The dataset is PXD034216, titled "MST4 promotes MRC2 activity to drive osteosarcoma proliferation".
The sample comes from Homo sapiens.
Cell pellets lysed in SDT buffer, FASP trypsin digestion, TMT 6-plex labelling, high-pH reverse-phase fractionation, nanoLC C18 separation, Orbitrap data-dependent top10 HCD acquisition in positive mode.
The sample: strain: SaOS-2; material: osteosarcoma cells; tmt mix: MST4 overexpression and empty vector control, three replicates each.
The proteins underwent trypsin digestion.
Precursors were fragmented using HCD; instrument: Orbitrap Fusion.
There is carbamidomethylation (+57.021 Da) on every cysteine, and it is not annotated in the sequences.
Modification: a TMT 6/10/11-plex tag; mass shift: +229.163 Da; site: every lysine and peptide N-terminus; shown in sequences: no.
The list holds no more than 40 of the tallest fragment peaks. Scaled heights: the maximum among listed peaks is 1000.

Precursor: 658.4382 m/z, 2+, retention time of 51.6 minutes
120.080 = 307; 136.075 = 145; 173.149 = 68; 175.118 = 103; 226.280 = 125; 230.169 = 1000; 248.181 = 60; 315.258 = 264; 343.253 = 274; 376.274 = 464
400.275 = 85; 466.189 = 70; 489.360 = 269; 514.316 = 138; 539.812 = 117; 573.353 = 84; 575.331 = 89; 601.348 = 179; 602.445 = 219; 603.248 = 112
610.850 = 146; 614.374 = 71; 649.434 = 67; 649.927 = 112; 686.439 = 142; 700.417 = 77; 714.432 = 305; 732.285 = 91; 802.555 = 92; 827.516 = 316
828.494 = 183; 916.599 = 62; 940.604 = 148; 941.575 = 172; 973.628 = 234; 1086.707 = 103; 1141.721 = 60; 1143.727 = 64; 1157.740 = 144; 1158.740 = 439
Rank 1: LGNSLLLK (confident)
Mods: only the fixed ones
Formula: C55[13C]8H112N12[15N]2O15
Precursor error: -1.7 ppm
Share of listed intensity explained: 62%
Backbone bonds with an ion: 7 of 7
Taxon: Homo sapiens
Measured neutral mass: 1314.862 Da
Assignments: 376.274 -> y1, 489.360 -> y2, 602.445 -> y3, 802.555 -> y5, 916.599 -> y6, 973.628 -> y7, 343.253 -> b1, 400.275 -> b2, 514.316 -> b3, 601.348 -> b4, 714.432 -> b5, 827.516 -> b6, 940.604 -> b7, 315.258 -> a1, 573.353 -> a4, 686.439 -> a5, 649.434 -> p-H2O++, 649.927 -> p-NH3++, 230.169 -> intact tag